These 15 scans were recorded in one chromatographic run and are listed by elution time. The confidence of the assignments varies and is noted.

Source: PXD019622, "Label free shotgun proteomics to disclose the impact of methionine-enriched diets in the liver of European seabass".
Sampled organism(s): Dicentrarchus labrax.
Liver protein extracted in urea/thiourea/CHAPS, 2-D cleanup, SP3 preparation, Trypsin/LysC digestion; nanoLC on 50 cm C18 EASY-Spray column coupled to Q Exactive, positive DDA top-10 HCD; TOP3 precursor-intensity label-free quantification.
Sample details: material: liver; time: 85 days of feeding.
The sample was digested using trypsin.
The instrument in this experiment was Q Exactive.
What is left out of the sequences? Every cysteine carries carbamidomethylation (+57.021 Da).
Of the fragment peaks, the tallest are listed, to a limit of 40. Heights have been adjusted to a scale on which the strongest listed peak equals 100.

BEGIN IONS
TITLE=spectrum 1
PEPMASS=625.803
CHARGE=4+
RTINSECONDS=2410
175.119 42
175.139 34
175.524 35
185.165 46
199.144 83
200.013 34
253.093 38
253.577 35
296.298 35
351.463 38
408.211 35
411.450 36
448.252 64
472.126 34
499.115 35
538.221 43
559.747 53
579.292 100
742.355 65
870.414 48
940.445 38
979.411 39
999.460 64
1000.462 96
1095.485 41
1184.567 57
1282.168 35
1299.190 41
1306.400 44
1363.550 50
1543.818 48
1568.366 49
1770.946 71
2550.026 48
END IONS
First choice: VVLGDHDINSHEGKEQYMSVSR
Probability: 90%
Bonds covered: 8 of 21
Protein match: pancreatic elastase (ELA3, E6ZF37)
Species: Dicentrarchus labrax
Peak identities: [(175.119, "y1"), (199.144, "b2"), (448.252, "y4"), (579.292, "y5"), (742.355, "y6"), (870.414, "y7"), (999.460, "y8"), (1184.567, "y10")]

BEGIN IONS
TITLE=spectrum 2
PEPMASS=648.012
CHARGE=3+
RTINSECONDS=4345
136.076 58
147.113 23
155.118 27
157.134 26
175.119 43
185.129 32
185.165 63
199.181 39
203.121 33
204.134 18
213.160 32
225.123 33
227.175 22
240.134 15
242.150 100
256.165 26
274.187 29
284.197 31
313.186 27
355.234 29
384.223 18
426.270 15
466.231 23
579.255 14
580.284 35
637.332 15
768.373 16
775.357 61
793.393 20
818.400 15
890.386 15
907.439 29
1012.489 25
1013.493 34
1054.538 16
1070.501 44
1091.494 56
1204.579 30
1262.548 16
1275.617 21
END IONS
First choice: LQLALQALGSEEENNKGK
Probability: 99%
Bonds covered: 9 of 17
Protein match: PPFIA binding protein 1b (ppfibp1b, A0A8C4IHJ3)
Species: Dicentrarchus labrax
Peak identities: [(147.113, "y1"), (204.134, "y2"), (225.123, "b2-NH3"), (242.150, "b2"), (313.186, "int QLA"), (355.234, "b3"), (384.223, "int ALQA"), (426.270, "b4"), (818.400, "y7"), (1091.494, "y10"), (1204.579, "y11"), (1275.617, "y12")]
Probable second peptide in the scan: LLYNNVSNFGR (2+), giving y1 175.119, b2 227.175, y5 580.284, y7 793.393, y8 907.439, y9 1070.501

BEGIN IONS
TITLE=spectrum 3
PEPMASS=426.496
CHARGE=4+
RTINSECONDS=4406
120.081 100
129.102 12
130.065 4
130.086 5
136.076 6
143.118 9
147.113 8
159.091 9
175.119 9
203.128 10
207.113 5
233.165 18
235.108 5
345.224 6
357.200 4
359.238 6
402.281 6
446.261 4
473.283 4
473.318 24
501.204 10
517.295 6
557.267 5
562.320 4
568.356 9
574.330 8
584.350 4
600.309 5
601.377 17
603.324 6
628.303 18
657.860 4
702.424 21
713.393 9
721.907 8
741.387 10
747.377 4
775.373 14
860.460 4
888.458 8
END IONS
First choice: IFGIDRDAITQAVRK
Probability: 99%
Bonds covered: 7 of 14
Peak identities: [(120.081, "imm(F)"), (129.102, "y1-H2O"), (130.086, "y1-NH3"), (147.113, "y1"), (233.165, "a2"), (402.281, "y3"), (473.318, "y4"), (584.350, "y5-NH3"), (601.377, "y5"), (702.424, "y6"), (713.393, "y13-NH3++"), (721.907, "y13++"), (860.460, "a8"), (888.458, "b8")]

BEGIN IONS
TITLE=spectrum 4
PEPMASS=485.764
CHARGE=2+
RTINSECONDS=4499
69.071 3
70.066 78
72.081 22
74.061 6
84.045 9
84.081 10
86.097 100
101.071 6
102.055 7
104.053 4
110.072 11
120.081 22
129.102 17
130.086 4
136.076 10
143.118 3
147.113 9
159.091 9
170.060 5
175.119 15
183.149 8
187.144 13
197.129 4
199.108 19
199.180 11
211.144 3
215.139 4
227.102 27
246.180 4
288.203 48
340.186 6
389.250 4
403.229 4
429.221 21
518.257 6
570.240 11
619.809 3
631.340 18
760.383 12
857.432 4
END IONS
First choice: IPELDDLR
Probability: 99%
Bonds covered: 7 of 7
Protein match: Arachidonate--CoA ligase (acsl1a, A0A8C4E426)
Species: Dicentrarchus labrax
Peak identities: [(70.066, "imm(P)"), (84.045, "imm(E-H2O)"), (86.097, "imm(L/I)"), (102.055, "imm(E)"), (175.119, "y1"), (183.149, "a2"), (199.108, "int PE-CO"), (211.144, "b2"), (227.102, "int PE"), (288.203, "y2"), (340.186, "b3"), (403.229, "y3"), (429.221, "y7++"), (518.257, "y4"), (570.240, "int PELDD"), (631.340, "y5"), (760.383, "y6"), (857.432, "y7")]

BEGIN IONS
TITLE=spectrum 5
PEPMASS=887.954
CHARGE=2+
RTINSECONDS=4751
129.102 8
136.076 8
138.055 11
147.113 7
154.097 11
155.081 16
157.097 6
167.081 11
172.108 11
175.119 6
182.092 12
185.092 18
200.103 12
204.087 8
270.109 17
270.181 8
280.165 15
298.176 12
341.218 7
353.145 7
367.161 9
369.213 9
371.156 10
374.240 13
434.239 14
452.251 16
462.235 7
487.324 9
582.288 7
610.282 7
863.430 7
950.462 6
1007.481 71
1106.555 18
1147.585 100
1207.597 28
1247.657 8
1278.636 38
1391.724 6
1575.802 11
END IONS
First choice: QAPSIATVGSTCDLNLK
Probability: 99%
Bonds covered: 11 of 16
Protein match: Filamin C, gamma b (actin binding protein 280) (LOC127374452, A0A8C4HEM5)
Species: Dicentrarchus labrax
Peak identities: [(129.102, "y1-H2O"), (147.113, "y1"), (157.097, "int VG"), (167.081, "int PS-H2O"), (172.108, "a2"), (182.092, "b2-H2O"), (185.092, "int PS"), (200.103, "b2"), (280.165, "int PSI-H2O"), (298.176, "int PSI"), (341.218, "int LNL"), (367.161, "b4-NH3"), (369.213, "int APSI"), (374.240, "y3"), (487.324, "y4"), (863.430, "y7"), (950.462, "y8"), (1007.481, "y9"), (1106.555, "y10"), (1207.597, "y11"), (1278.636, "y12"), (1391.724, "y13"), (1575.802, "y15")]

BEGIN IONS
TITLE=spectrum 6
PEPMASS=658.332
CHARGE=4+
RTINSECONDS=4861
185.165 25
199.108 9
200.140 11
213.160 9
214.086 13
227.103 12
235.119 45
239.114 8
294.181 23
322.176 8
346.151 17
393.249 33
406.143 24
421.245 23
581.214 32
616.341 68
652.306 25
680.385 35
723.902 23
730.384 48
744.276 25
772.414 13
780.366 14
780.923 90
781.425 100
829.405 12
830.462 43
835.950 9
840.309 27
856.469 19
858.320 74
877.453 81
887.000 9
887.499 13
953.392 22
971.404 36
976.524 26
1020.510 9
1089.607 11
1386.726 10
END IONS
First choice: HPECGYNLVNSPHLRPAWVLDR
Probability: 90%
Bonds covered: 9 of 21
Protein match: Glycogen debranching enzyme (agla, A0A8C4DB78)
Species: Dicentrarchus labrax
Peak identities: [(185.165, "int LV-CO"), (199.108, "int PE-CO"), (213.160, "int LV"), (227.103, "int PE"), (235.119, "b2"), (346.151, "b3-H2O"), (581.214, "b5"), (680.385, "y11++"), (723.902, "y12++"), (744.276, "b6"), (772.414, "y13-NH3++"), (780.923, "y13++"), (781.425, "y13++ 13C"), (830.462, "y14++"), (840.309, "b7-H2O"), (856.469, "y7"), (858.320, "b7"), (887.000, "y15++"), (887.499, "y15++ 13C"), (953.392, "b8-H2O"), (971.404, "b8")]

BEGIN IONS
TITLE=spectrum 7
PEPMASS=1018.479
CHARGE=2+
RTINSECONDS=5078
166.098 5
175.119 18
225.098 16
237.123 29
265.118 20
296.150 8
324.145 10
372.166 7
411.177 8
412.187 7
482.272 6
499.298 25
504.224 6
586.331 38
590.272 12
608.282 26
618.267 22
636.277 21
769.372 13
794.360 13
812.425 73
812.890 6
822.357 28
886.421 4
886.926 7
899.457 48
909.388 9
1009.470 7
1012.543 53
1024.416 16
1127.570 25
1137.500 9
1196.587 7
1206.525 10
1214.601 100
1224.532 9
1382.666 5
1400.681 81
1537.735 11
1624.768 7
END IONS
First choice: TYFSHWSDLSPESPQVR
Probability: 99%
Bonds covered: 12 of 16
Protein match: Globin domain-containing protein (LOC127357144, A0A8P4KR17)
Species: Dicentrarchus labrax
Peak identities: [(175.119, "y1"), (225.098, "int SH"), (237.123, "a2"), (265.118, "b2"), (296.150, "int HW-CO"), (324.145, "int HW"), (372.166, "int FSH"), (411.177, "int SHW"), (412.187, "b3"), (482.272, "y4-NH3"), (499.298, "y4"), (586.331, "y5"), (608.282, "a5"), (618.267, "b5-H2O"), (636.277, "b5"), (769.372, "y13++"), (794.360, "a6"), (812.425, "y7"), (812.890, "y14++"), (822.357, "b6"), (886.421, "y15++"), (886.926, "y15++ 13C"), (899.457, "y8"), (909.388, "b7"), (1009.470, "precursor-H2O++"), (1012.543, "y9"), (1024.416, "b8"), (1127.570, "y10"), (1137.500, "b9"), (1196.587, "y11-H2O"), (1206.525, "b10-H2O"), (1214.601, "y11"), (1224.532, "b10"), (1382.666, "y12-H2O"), (1400.681, "y12"), (1537.735, "y13"), (1624.768, "y14")]

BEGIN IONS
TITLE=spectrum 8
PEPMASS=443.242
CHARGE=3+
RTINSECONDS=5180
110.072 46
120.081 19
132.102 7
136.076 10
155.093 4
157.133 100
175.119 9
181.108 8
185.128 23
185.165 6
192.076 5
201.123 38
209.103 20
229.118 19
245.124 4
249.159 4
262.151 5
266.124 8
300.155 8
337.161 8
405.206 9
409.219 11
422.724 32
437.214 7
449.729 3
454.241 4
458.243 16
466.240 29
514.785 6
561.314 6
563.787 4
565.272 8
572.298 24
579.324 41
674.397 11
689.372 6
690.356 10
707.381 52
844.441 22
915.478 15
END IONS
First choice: ALDIAHQLGFSR
Probability: 99%
Bonds covered: 10 of 11
Peak identities: [(110.072, "imm(H)"), (120.081, "imm(F)"), (157.133, "a2"), (175.119, "y1"), (181.108, "int AH-CO"), (185.128, "b2"), (201.123, "int LD-CO"), (209.103, "int AH"), (229.118, "int LD"), (245.124, "y2-NH3"), (262.151, "y2"), (266.124, "int HQ"), (300.155, "b3"), (337.161, "int AHQ"), (409.219, "y3"), (422.724, "y7++"), (437.214, "int DIAH"), (449.729, "y8-NH3++"), (458.243, "y8++"), (466.240, "y4"), (514.785, "y9++"), (561.314, "y5-H2O"), (563.787, "y10-NH3++"), (572.298, "y10++"), (579.324, "y5"), (689.372, "y6-H2O"), (690.356, "y6-NH3"), (707.381, "y6"), (844.441, "y7"), (915.478, "y8")]

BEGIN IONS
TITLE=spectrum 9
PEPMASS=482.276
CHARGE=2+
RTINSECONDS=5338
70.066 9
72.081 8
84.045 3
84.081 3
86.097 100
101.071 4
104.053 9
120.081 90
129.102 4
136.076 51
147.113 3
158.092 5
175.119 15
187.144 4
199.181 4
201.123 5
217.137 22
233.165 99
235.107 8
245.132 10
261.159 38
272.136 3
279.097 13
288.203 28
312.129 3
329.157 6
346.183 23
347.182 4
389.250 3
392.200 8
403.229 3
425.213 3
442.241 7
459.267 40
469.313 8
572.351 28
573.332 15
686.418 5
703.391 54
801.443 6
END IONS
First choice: FIMILGNR
Probability: 99%
Bonds covered: 5 of 7
Protein match: Annexin (anxa6, A0A8C4HR28)
Species: Dicentrarchus labrax
Peak identities: [(86.097, "imm(L/I)"), (104.053, "imm(M)"), (120.081, "imm(F)"), (158.092, "y1-NH3"), (175.119, "y1"), (217.137, "int IM-CO"), (233.165, "a2"), (245.132, "int IM"), (261.159, "b2"), (272.136, "y2-NH3"), (329.157, "y3-NH3"), (346.183, "y3"), (392.200, "b3"), (442.241, "y4-NH3"), (459.267, "y4"), (572.351, "y5"), (703.391, "y6")]

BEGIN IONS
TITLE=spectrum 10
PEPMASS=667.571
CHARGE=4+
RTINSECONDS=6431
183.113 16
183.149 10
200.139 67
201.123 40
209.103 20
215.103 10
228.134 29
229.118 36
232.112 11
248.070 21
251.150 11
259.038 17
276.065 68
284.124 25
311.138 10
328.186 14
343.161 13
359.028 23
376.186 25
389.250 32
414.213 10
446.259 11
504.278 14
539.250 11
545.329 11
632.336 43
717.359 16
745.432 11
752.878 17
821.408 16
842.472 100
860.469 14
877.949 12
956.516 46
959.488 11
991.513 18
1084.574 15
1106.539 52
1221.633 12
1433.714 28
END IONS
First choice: DCVDLFYLHAPDHQNPIQDTLR
Probability: 99%
Bonds covered: 13 of 21
Protein match: Aldo-keto reductase family 7, member A3 (aflatoxin aldehyde reductase) (akr7a3, A0A8P4GHN6)
Species: Dicentrarchus labrax
Peak identities: [(201.123, "int DL-CO"), (209.103, "int HA"), (215.103, "int VD"), (229.118, "int DL"), (248.070, "a2"), (251.150, "int LH"), (276.065, "b2"), (284.124, "int APD"), (311.138, "int FY"), (328.186, "int VDL"), (376.186, "int DLF"), (389.250, "y3"), (414.213, "int YLH"), (504.278, "y4"), (539.250, "int DLFY"), (632.336, "y5"), (717.359, "y12++"), (752.878, "y13++"), (821.408, "y14++"), (842.472, "y7"), (877.949, "y15++"), (956.516, "y8"), (959.488, "y16++"), (1084.574, "y9"), (1221.633, "y10"), (1433.714, "y12")]
Probable second peptide in the scan: NLDMDSIVAEVK (2+), giving b2 228.134, b3 343.161, y4 446.259, y5 545.329, y8 860.469, y9 991.513, y10 1106.539

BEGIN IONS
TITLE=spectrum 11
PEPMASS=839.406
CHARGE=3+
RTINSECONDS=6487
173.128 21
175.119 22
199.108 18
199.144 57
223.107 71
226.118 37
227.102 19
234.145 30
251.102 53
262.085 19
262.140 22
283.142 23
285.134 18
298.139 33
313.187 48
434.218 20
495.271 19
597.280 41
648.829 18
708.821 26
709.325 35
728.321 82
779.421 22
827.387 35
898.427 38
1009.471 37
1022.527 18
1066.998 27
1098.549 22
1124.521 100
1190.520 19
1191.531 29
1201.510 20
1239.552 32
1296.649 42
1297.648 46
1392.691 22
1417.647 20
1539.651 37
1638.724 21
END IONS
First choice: VVNAPIFHVNADDPEAVMYVCR
Probability: 99%
Bonds covered: 13 of 21
Peak identities: [(175.119, "y1"), (199.108, "int PE-CO"), (199.144, "b2"), (227.102, "int PE"), (283.142, "int NAP"), (285.134, "int FH"), (298.139, "int PEA"), (313.187, "b3"), (434.218, "y3"), (495.271, "int PIFH"), (597.280, "y4"), (728.321, "y5"), (827.387, "y6"), (898.427, "y7"), (1066.998, "y18++"), (1124.521, "y9"), (1239.552, "y10"), (1392.691, "b13"), (1539.651, "y13"), (1638.724, "y14")]

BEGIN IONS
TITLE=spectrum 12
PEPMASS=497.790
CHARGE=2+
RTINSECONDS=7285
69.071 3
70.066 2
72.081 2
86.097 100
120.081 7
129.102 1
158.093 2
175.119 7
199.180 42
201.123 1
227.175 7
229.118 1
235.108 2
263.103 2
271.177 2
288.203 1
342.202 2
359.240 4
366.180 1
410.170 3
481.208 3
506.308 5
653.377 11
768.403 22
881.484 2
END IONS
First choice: IIDFFAIR
Probability: 99%
Bonds covered: 7 of 7
Protein match: LLGL scribble cell polarity complex component 2 (llgl2, A0A8C4EP46)
Species: Dicentrarchus labrax
Peak identities: [(86.097, "imm(L/I)"), (120.081, "imm(F)"), (158.093, "y1-NH3"), (175.119, "y1"), (199.180, "a2"), (201.123, "int ID-CO"), (227.175, "b2"), (229.118, "int ID"), (235.108, "int DF-CO"), (263.103, "int DF"), (271.177, "y2-NH3"), (288.203, "y2"), (342.202, "b3"), (359.240, "y3"), (366.180, "int FFA"), (410.170, "int DFF"), (481.208, "int DFFA"), (506.308, "y4"), (653.377, "y5"), (768.403, "y6"), (881.484, "y7")]

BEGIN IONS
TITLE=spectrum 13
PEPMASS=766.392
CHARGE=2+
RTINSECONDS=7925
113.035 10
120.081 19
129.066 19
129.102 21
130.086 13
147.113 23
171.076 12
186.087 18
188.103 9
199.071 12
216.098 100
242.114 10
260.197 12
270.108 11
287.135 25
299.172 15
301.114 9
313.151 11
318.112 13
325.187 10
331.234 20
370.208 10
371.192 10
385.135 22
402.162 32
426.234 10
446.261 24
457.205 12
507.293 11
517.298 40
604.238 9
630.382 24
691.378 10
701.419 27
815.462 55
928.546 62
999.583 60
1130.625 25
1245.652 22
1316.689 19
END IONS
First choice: TNADMALNALADALK
Probability: 99%
Bonds covered: 13 of 14
Peak identities: [(129.102, "y1-H2O"), (130.086, "y1-NH3"), (147.113, "y1"), (186.087, "int NA"), (188.103, "a2"), (199.071, "b2-NH3"), (216.098, "b2"), (260.197, "y2"), (270.108, "b3-NH3"), (287.135, "b3"), (299.172, "int ALN"), (301.114, "int NAD"), (318.112, "int ADM"), (331.234, "y3"), (370.208, "int ALNA"), (371.192, "int ALAD"), (385.135, "b4-NH3"), (402.162, "b4"), (446.261, "y4"), (517.298, "y5"), (604.238, "b6"), (630.382, "y6"), (701.419, "y7"), (815.462, "y8"), (928.546, "y9"), (999.583, "y10"), (1130.625, "y11"), (1245.652, "y12"), (1316.689, "y13")]

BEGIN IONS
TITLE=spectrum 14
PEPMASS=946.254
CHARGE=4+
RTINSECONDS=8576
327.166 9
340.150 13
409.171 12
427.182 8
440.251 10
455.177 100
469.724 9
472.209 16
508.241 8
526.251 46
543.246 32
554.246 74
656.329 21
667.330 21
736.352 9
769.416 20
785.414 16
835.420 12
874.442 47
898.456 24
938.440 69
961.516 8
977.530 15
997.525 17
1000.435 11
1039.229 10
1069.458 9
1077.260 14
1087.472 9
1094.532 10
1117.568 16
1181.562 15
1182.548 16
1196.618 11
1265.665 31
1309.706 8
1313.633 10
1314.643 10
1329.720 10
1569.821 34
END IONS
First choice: [-17.0265]-QIDDVLSVASIKPTVLQVEGHPYLAQVELLAHCR
Probability: 90%
Bonds covered: 15 of 33
Protein match: alcohol dehydrogenase (NADP(+)) (akr1a1b, A0A8C4E8U4)
Species: Dicentrarchus labrax
Peak identities: [(340.150, "b3"), (427.182, "a4"), (455.177, "b4"), (472.209, "y3"), (526.251, "a5"), (543.246, "y4"), (554.246, "b5"), (656.329, "y5"), (667.330, "b6"), (736.352, "b7-H2O"), (769.416, "y6"), (785.414, "y13++"), (835.420, "b8-H2O"), (898.456, "y7"), (997.525, "y8"), (1039.229, "y28+++"), (1196.618, "y10"), (1265.665, "y22++"), (1309.706, "y11"), (1329.720, "y23++"), (1569.821, "y13")]

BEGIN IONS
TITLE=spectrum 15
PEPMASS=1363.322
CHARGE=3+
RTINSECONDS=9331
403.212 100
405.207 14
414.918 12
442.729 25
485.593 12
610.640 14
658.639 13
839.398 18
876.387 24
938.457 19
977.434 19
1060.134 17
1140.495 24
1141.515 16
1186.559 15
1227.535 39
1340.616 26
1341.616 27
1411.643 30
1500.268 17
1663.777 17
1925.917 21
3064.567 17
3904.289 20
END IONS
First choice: VFDSLNYVPNMLLGMEAAGAAGGVVEAAISYTGDVSDPMR
Probability: 60%
Peak identities: [(403.212, "y3"), (839.398, "b7"), (876.387, "y8"), (938.457, "b8"), (977.434, "y9"), (1140.495, "y10"), (1227.535, "y11"), (1340.616, "y12"), (1341.616, "y12 13C"), (1411.643, "y13")]